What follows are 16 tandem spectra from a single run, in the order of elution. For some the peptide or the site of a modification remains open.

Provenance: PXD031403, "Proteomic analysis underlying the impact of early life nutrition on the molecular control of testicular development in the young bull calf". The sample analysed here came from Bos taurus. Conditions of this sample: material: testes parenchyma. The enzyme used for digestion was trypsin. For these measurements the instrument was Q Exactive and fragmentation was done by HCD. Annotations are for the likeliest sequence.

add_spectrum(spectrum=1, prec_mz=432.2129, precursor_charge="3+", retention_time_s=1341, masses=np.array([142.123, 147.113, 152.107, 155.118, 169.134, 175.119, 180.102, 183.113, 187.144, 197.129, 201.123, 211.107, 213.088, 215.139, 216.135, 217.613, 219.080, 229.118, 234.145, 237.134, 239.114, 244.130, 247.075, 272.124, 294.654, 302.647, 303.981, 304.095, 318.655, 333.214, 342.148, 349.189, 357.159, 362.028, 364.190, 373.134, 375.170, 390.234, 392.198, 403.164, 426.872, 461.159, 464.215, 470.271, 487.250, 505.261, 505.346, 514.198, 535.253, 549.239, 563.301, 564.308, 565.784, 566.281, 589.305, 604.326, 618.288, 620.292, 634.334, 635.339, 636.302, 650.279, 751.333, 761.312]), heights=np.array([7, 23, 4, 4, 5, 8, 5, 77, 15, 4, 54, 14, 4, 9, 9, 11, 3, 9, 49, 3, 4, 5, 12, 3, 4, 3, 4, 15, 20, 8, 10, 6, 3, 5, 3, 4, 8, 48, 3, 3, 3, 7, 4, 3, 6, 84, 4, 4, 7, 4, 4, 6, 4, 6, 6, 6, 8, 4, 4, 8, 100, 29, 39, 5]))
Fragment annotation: -
Interpretation: none found
Neutral mass: 1293.617 Da

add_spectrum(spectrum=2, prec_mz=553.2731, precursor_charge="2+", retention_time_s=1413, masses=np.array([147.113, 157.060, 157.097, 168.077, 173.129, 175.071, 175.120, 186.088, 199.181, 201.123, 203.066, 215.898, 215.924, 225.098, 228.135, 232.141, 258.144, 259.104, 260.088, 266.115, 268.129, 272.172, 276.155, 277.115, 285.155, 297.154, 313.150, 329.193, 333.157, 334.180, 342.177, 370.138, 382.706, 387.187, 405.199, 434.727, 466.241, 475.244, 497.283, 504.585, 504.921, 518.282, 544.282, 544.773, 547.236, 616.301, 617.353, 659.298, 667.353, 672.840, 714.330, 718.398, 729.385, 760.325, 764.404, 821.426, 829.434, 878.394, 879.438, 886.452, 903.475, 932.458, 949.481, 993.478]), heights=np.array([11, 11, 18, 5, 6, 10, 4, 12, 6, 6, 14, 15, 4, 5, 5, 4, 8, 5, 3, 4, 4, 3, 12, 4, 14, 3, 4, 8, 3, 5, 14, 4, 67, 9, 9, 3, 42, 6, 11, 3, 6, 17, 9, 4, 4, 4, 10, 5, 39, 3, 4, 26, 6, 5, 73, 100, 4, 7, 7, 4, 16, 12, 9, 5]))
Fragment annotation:
- y(1), 147.11
- a(2), 175.07
- b(2), 203.07
- y(2)-H2O, 258.14
- b(3), 260.09
- y(2), 276.16
- b(4)-H2O, 370.14
- y(3)-H2O, 387.19
- y(3), 405.20
- y(4), 518.28
- y(5), 617.35
- y(6), 718.40
- y(7)-NH3, 829.43
- y(8)-NH3, 886.45
- y(8), 903.48
Interpretation: SN[+0.9840]GQTVIEEK [98%]
PTMs: deamidation on N2
Chemical formula: C45H76N12O20
Precursor mass error: +1.6 ppm
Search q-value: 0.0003
Neutral mass: 1104.532 Da
Order not fixed by the main ion series: S1-N2

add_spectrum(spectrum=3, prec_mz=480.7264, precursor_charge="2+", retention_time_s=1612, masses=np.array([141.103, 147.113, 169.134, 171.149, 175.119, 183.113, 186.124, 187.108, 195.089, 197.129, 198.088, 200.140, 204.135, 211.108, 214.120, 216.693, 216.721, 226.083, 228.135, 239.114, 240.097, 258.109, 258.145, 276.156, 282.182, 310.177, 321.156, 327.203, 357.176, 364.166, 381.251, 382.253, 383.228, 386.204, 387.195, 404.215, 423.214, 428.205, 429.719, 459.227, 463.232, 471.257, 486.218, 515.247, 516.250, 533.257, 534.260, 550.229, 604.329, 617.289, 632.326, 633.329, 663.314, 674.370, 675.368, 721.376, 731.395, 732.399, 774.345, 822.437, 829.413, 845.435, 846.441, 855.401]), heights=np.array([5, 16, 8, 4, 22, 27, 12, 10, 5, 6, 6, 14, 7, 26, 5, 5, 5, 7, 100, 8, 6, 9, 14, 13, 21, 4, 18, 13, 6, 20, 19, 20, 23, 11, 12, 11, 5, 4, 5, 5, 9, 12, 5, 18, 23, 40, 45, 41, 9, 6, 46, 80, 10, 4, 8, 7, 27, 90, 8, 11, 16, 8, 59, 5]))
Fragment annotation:
- y(1), 147.11
- y(2)-H2O, 186.12
- a(2), 187.11
- y(2), 204.14
- y(4) 2+, 240.10
- y(3), 364.17
- y(8) 2+, 423.21
- y(5), 550.23
- y(6), 663.31
Interpretation: DVT[-18.0106]IADC[+57.0215]GK [30%]; alternatively D[-18.0106]VTIADC[+57.0215]GK [5%]; alternatively something else [65%]
Same sequence; the site is what is uncertain.
Neutral mass: 959.438 Da

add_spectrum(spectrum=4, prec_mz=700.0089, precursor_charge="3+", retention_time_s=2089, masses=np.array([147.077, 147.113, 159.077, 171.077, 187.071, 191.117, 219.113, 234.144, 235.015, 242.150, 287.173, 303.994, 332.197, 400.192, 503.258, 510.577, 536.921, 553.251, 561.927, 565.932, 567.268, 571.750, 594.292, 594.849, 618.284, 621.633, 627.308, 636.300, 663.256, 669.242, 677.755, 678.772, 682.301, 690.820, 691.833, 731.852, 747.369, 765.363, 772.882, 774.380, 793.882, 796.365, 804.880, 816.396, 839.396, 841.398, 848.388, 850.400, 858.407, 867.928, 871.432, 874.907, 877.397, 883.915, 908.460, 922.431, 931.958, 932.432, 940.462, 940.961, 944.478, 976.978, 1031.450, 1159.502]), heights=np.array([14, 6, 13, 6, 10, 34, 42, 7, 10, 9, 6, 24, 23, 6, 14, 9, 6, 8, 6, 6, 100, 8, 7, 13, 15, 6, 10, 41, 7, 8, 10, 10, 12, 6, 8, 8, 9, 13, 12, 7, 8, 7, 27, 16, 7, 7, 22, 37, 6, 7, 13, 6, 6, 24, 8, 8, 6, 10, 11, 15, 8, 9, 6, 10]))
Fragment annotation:
- y(1), 147.08
- a(2), 191.12
- b(2), 219.11
- b(3), 332.20
- y(5), 503.26
- y(6), 618.28
- y(17) 3+, 627.31
- y(12) 2+, 691.83
- y(14)-CH4SO 2+, 772.88
- y(14)-NH3 2+, 796.37
- y(14) 2+, 804.88
- y(15)-CH4SO 2+, 816.40
- y(15)-H2O 2+, 839.40
- y(15) 2+, 848.39
- b(16)-H2O 2+, 874.91
- b(16) 2+, 883.92
- y(17)-CH4SO 2+, 908.46
- y(17) 2+, 940.46
- y(17) 2+ isotope, 940.96
Interpretation: AFLASPEHM[+15.9949]NRPIN[+0.9840]GNGKQ [70%]; alternatively AFLASPEHMNRP[+15.9949]IN[+0.9840]GNGKQ [20%]
Same sequence; the site is what is uncertain.
Neutral mass: 2097.005 Da

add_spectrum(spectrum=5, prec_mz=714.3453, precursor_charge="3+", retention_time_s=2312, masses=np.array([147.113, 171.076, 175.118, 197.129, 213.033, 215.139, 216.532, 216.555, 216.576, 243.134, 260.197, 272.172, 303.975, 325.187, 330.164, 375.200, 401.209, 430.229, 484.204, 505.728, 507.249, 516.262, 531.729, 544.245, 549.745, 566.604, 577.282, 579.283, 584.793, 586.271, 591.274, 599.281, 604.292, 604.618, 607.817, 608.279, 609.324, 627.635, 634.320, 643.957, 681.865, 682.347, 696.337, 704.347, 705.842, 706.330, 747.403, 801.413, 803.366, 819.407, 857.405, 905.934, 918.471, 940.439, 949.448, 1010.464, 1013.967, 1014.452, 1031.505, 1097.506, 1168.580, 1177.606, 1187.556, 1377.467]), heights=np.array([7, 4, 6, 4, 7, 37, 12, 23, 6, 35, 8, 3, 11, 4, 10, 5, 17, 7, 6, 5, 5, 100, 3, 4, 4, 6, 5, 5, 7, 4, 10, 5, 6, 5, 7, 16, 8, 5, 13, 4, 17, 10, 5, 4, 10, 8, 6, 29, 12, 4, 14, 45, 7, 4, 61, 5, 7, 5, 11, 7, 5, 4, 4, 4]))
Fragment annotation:
- y(1), 175.12
- a(2), 215.14
- b(2), 243.13
- b(3), 330.16
- y(3), 375.20
- y(7) 2+, 401.21
- internal PEQE, 484.20
- y(5), 591.27
- y(16) 3+, 604.29
- y(7), 801.41
- y(15) 2+, 857.41
- y(16) 2+, 905.93
- y(17)-H2O 2+, 940.44
- y(17) 2+, 949.45
- y(18) 2+, 1013.97
- y(10), 1187.56
Interpretation: LESPGSRPEQEEPLTDAER as its M+1 isotope [99%]
PTMs: none
Chemical formula: C88H142N26O36
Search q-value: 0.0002
Neutral mass: 2140.014 Da (M+1 peak)
Order not fixed by the main ion series: G5-E9, Q10-E12, P13-L14, T15-D16, A17-E18

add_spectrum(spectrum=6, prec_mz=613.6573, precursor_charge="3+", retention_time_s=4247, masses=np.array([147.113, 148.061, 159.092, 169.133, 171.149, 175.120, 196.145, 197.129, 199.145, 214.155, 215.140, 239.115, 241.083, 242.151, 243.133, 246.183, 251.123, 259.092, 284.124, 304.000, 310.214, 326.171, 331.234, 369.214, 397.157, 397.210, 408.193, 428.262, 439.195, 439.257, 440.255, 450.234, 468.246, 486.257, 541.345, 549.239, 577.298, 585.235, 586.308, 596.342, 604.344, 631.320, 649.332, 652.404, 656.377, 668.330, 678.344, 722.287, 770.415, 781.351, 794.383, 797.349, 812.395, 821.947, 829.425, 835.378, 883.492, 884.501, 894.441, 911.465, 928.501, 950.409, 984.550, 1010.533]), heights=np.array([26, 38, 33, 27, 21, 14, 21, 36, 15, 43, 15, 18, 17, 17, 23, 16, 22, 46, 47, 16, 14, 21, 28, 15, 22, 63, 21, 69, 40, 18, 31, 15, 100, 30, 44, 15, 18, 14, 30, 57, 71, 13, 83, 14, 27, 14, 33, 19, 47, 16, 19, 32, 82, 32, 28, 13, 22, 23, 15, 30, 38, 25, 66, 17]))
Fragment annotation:
- y(1), 148.06
- b(2), 239.12
- y(2)-H2O, 259.09
- internal PVL, 310.21
- b(4), 439.20
- internal PVLE, 439.26
- internal VDKP, 440.26
- y(5), 586.31
- b(6)-H2O, 631.32
- b(6), 649.33
- b(7)-H2O, 794.38
- b(7), 812.40
- y(7), 829.43
- b(8), 911.47
- y(8), 928.50
- b(9), 1010.53
Interpretation: HTEAPLYVVDKPVLEE [99%]
PTMs: none
Chemical formula: C84H131N19O27
Precursor mass error: +2.1 ppm
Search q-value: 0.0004
Neutral mass: 1837.950 Da
Order not fixed by the main ion series: H1-T2, E3-A4, P5-L6, D10-K11, P12-E15

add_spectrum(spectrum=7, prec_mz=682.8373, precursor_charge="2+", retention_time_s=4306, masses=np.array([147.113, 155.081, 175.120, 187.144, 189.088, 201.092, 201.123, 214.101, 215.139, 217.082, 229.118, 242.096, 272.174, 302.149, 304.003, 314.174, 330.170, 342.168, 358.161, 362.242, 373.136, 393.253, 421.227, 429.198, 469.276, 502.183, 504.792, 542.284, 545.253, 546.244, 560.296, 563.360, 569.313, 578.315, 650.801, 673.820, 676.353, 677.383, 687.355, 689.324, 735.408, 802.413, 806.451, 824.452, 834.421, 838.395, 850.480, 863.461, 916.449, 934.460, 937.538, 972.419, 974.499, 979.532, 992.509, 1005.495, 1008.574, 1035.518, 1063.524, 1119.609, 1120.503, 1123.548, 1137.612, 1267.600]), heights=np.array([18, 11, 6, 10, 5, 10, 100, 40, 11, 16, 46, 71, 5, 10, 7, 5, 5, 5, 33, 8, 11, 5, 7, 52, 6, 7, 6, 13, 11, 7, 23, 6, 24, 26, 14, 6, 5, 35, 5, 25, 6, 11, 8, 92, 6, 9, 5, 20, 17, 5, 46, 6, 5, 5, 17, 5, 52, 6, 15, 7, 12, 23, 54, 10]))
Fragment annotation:
- b(2), 155.08
- y(1), 175.12
- y(2), 272.17
- b(3), 302.15
- b(5)-H2O, 545.25
- b(5)-NH3, 546.24
- parent-H2O 2+, 673.82
- b(6), 676.35
- y(6), 689.32
- y(7), 802.41
- y(8), 916.45
- y(9), 1063.52
- y(11), 1267.60
Interpretation: PGFFNLESSNPR [90%]
PTMs: none
Chemical formula: C61H89N17O19
Precursor mass error: +5.8 ppm
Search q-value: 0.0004
Neutral mass: 1363.660 Da
Order not fixed by the main ion series: E7-N10

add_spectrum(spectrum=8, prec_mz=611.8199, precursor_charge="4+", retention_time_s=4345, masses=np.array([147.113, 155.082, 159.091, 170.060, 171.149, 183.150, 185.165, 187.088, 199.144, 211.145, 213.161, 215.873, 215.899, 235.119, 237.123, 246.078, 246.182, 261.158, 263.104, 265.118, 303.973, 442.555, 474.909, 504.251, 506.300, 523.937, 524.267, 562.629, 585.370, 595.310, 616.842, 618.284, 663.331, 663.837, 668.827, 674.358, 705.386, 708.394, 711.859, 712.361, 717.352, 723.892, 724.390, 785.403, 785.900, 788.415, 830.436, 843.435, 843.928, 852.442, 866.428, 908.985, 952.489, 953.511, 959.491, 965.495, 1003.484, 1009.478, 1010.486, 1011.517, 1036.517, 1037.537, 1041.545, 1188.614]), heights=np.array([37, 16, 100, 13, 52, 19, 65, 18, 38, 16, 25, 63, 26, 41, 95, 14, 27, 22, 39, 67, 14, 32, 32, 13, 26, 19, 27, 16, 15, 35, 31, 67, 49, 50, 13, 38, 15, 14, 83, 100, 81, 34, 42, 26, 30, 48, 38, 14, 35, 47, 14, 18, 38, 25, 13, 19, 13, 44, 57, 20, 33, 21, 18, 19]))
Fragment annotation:
- y(1), 147.11
- imm(W), 159.09
- y(2), 246.18
- y(5), 585.37
- y(10) 2+, 616.84
- y(11) 2+, 674.36
- y(18) 3+, 705.39
- y(12) 2+, 723.89
- y(19) 3+, 724.39
- y(13) 2+, 788.42
- y(14)-H2O 2+, 843.44
- y(14)-NH3 2+, 843.93
- y(14) 2+, 852.44
- y(15) 2+, 908.99
Interpretation: WSGPLSLQEVDERPQHPLQ[+0.9840]VK [80%]; alternatively WSGPLSLQEVDERPQ[+0.9840]HPLQVK [10%]
Same sequence; the site is what is uncertain.
Neutral mass: 2443.250 Da

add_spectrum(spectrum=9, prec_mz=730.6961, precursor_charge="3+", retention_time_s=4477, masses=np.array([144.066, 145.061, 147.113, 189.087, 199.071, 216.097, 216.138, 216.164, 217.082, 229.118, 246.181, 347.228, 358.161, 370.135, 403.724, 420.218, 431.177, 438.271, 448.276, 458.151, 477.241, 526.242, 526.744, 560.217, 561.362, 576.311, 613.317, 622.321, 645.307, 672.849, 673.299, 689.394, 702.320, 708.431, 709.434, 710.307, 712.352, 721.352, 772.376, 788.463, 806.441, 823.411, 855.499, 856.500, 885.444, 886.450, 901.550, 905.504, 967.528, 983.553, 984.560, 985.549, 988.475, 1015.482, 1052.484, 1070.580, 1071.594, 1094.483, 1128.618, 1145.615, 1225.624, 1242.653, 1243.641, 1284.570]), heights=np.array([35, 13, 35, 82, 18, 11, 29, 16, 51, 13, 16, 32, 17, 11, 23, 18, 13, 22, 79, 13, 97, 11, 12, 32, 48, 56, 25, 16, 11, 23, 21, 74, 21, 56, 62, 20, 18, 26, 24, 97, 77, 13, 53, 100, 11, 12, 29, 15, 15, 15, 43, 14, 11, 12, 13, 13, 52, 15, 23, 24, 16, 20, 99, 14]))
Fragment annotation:
- y(1), 147.11
- y(8) 2+, 403.72
- y(4), 438.27
- y(8), 806.44
- b(7), 823.41
- y(9), 905.50
- b(11), 1284.57
Interpretation: HGTDLWLDSC[+57.0215]VVPPSSPPPK as its M+1 isotope [60%]; alternatively something else [40%]
Neutral mass: 2189.066 Da (M+1 peak)

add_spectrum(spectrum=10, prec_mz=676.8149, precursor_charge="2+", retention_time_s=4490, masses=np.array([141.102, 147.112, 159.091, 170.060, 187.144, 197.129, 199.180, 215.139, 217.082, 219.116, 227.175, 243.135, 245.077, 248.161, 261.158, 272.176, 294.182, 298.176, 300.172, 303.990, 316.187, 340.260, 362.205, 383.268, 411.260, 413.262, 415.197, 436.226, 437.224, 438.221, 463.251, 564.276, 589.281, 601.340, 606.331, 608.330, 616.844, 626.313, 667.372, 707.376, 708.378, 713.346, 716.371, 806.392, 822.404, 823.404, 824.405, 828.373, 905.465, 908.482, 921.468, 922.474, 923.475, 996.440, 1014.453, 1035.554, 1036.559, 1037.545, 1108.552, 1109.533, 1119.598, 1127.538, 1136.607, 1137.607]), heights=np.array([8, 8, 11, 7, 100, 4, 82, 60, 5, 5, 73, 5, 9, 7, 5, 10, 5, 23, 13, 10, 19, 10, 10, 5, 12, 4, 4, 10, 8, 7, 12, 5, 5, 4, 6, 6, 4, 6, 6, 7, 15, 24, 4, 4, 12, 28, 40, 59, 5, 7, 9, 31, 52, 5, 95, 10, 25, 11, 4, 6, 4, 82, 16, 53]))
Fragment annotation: -
Interpretation: unassigned
Neutral mass: 1351.615 Da

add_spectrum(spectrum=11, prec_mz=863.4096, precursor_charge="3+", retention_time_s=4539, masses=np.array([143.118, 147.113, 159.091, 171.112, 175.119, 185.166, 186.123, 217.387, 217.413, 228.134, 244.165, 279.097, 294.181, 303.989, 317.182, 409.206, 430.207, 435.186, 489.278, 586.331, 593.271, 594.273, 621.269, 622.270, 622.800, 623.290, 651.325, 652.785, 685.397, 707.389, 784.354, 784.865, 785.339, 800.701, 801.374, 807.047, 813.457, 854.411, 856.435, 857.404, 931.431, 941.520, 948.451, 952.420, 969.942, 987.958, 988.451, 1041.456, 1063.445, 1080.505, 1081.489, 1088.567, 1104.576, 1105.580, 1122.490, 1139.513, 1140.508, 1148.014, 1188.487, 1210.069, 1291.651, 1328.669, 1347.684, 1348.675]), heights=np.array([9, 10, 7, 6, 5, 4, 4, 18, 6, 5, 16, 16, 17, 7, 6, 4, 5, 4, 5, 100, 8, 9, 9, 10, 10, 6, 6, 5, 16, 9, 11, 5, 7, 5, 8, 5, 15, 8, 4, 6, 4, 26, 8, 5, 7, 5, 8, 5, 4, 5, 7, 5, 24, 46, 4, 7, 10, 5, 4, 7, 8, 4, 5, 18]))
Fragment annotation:
- a(2), 143.12
- y(1), 147.11
- imm(W), 159.09
- b(2), 171.11
- y(2), 294.18
- y(3), 409.21
- y(5), 651.33
- y(11) 2+, 652.79
- b(7), 856.44
- parent-H2O 3+, 857.40
- y(15) 2+, 931.43
- y(8), 952.42
- y(16) 2+, 987.96
- y(16) 2+ isotope, 988.45
- y(9)-NH3, 1063.45
- y(9), 1080.51
- b(18)-H2O 2+, 1081.49
- b(19)-NH3 2+, 1139.51
- b(19) 2+, 1148.01
Interpretation: AVEEK[+57.0215]IEWLESHQDADIEDFK [70%]; alternatively something else [30%]
Neutral mass: 2587.207 Da

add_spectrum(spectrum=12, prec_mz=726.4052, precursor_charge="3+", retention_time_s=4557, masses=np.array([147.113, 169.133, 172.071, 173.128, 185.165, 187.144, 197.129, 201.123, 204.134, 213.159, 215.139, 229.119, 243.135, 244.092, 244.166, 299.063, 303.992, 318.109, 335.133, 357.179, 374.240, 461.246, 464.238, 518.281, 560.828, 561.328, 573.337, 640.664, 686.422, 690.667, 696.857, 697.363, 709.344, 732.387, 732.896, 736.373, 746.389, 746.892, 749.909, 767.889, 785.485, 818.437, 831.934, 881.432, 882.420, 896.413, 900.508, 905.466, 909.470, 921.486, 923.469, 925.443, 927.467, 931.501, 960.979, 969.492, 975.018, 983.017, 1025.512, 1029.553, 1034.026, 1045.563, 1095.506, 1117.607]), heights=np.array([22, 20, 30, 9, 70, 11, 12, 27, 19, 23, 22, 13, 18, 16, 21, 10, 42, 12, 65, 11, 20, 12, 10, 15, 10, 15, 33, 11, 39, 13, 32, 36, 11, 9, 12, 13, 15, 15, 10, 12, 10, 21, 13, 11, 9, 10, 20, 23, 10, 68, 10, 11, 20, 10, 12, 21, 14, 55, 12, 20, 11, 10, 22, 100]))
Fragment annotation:
- y(1), 147.11
- a(2), 185.17
- y(2), 204.13
- b(2), 213.16
- y(5)-NH3 2+, 243.14
- internal NIE, 357.18
- y(4), 374.24
- b(9) 2+, 518.28
- y(6), 573.34
- y(7), 686.42
- b(12) 2+, 696.86
- b(12) 2+ isotope, 697.36
- b(13) 2+, 746.39
- b(13) 2+ isotope, 746.89
- y(14) 2+, 749.91
- y(8), 785.49
- y(15) 2+, 818.44
- y(9), 900.51
- y(18) 2+, 983.02
- y(10), 1029.55
Interpretation: VISELHGK[+57.0215]NIEDVIAQGIGK [70%]; alternatively something else [30%]
Neutral mass: 2176.194 Da

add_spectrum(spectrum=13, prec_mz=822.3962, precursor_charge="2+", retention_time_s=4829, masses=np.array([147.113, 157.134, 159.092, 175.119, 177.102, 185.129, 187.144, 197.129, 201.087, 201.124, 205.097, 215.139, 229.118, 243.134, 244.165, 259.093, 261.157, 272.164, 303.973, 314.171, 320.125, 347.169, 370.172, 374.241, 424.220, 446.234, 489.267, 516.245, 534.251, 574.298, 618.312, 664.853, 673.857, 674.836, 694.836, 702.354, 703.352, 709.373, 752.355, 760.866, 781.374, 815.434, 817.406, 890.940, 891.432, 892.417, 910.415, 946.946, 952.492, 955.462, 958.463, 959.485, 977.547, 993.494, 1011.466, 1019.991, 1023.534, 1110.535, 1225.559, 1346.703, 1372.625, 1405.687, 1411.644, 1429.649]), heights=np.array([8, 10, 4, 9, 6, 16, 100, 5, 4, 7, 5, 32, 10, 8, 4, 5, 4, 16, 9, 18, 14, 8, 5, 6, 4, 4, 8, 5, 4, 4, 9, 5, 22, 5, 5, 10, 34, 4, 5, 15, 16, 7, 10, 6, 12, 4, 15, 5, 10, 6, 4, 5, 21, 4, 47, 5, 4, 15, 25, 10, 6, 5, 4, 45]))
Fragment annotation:
- y(1), 147.11
- internal GF-CO, 177.10
- a(2), 187.14
- b(2)-H2O, 197.13
- internal VT, 201.12
- internal GF, 205.10
- b(2), 215.14
- a(3), 244.17
- b(3), 272.16
- internal GFD, 320.13
- y(3), 374.24
- y(4), 489.27
- b(5)-H2O, 516.25
- b(5), 534.25
- y(5), 618.31
- y(6), 781.37
- y(7), 910.42
- y(8), 1011.47
- y(9), 1110.54
- y(10), 1225.56
- y(11), 1372.63
- y(12)-H2O, 1411.64
- y(12), 1429.65
Interpretation: TIGFDVTEYEDNLK [75%]; alternatively something else [25%]
Neutral mass: 1642.778 Da

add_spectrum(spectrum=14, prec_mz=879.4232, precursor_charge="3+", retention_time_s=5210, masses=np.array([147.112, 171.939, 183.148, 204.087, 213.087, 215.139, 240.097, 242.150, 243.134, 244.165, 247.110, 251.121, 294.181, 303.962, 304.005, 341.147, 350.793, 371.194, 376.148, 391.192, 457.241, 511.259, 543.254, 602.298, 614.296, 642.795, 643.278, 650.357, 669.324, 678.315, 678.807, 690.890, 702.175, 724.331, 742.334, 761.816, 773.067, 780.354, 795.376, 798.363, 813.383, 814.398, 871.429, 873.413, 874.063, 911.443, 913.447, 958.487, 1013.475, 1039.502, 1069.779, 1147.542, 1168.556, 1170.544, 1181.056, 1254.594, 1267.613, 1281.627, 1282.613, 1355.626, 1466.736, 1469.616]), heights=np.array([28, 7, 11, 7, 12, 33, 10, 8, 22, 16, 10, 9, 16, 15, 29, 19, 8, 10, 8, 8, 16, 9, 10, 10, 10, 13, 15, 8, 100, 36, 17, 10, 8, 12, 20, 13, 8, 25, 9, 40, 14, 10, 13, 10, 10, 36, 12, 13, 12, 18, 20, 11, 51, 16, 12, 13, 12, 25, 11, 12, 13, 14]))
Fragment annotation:
- y(1), 147.11
- internal PD, 213.09
- a(2), 215.14
- internal QL, 242.15
- b(2), 243.13
- y(2), 294.18
- internal LEQ, 371.19
- internal PDY, 376.15
- y(3), 457.24
- y(8)-H2O 2+, 511.26
- b(7), 643.28
- y(5), 669.32
- b(8)-H2O, 724.33
- b(8), 742.33
- y(6)-H2O, 780.35
- b(9)-H2O, 795.38
- y(6), 798.36
- b(9), 813.38
- parent-H2O 3+, 873.41
- y(7), 911.44
- y(8), 1039.50
- y(9), 1168.56
- b(12), 1170.54
- y(10), 1281.63
- b(14), 1355.63
- y(12), 1466.74
Interpretation: IEGGN[+0.9840]GNVATQQNALEQLEPDYFK [75%]; alternatively IEGGNGN[+0.9840]VATQQNALEQLEPDYFK [20%]
Same sequence; the site is what is uncertain.
Neutral mass: 2635.248 Da

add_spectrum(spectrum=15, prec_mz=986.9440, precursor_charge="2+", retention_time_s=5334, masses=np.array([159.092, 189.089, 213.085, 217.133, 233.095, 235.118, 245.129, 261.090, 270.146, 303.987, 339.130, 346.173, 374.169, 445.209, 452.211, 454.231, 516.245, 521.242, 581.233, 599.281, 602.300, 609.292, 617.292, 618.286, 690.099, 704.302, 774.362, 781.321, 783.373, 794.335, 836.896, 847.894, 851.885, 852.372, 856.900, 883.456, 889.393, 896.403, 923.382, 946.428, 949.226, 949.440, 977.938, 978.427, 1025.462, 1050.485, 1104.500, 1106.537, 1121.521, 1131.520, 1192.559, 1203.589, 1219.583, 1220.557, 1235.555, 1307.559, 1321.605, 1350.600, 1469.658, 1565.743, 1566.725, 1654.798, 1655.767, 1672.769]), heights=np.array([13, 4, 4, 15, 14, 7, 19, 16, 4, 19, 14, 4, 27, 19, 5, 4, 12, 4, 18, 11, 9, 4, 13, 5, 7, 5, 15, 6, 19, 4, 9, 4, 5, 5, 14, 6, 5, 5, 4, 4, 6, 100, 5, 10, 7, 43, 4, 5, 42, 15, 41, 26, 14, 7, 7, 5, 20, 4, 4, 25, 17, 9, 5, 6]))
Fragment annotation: -
Interpretation: unknown
Neutral mass: 1971.873 Da

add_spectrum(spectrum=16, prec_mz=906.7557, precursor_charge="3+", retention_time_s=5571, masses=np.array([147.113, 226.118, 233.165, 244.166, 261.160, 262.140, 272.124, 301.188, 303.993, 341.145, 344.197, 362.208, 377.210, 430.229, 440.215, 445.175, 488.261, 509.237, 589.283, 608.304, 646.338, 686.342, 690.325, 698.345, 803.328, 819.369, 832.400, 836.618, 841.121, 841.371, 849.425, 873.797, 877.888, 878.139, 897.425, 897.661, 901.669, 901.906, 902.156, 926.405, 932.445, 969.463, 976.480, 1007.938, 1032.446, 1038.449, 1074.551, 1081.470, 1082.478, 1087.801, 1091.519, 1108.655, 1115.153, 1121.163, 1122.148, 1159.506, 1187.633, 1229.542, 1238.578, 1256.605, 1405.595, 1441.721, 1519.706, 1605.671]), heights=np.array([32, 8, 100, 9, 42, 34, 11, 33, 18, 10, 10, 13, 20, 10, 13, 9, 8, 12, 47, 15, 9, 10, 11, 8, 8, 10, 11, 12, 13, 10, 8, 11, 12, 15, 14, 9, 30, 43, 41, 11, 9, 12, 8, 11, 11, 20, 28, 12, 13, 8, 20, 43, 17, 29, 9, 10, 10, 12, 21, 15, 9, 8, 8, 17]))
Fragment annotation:
- y(1), 147.11
- a(2), 233.17
- b(2), 261.16
- y(4), 488.26
- b(6)-NH3, 686.34
- y(6), 690.33
- y(14) 2+, 803.33
- y(7), 819.37
- b(7)-NH3, 849.43
- y(16) 2+, 926.41
- y(8), 932.45
- y(17) 2+, 1007.94
- y(10)-NH3, 1159.51
- y(12), 1405.60
- y(14), 1605.67
Interpretation: FINNTLYFVAENDEDLESDHFGK as its M+1 isotope [50%]; alternatively FINN[+0.9840]TLYFVAENDEDLESDHFGK [20%]; alternatively FIN[+0.9840]NTLYFVAENDEDLESDHFGK [15%]
A deamidated peptide is hard to tell from a heavier isotope of the unmodified one.
Neutral mass: 2717.245 Da (M+1 peak)